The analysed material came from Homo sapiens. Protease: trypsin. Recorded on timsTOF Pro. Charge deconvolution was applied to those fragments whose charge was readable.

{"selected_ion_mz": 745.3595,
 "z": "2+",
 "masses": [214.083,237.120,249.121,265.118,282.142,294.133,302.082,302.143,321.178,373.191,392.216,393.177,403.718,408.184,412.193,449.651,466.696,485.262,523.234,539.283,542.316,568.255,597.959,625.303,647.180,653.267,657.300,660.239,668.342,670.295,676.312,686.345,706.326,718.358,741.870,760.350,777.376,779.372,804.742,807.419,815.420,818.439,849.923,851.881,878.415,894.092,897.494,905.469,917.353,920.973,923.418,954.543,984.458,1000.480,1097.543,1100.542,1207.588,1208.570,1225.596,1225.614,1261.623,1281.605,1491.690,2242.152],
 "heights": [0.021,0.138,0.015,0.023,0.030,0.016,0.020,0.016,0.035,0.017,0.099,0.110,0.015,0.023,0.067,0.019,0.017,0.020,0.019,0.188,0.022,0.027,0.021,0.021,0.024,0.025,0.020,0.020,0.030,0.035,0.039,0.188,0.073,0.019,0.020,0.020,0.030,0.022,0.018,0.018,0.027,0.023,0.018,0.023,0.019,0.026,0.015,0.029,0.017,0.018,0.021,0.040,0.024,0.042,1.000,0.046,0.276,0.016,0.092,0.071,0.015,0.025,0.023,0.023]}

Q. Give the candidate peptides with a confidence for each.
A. TYQPWQFFASSK
Certainty: firm
Also possible: none found

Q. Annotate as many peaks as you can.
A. 321.178 y3, 392.216 y4, 539.283 y5, 686.345 y6, 1000.480 y8, 1097.543 y9, 1225.596 y10, 265.118 b2, 393.177 b3, 676.312 b5, 668.342 y6-18, 1207.588 y10-18, 1208.570 y10-17, 237.120 a2, 777.376 internal-PWQFFA

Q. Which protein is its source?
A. Laminin subunit alpha-5 (LAMA5, O15230), residues 181 to 192.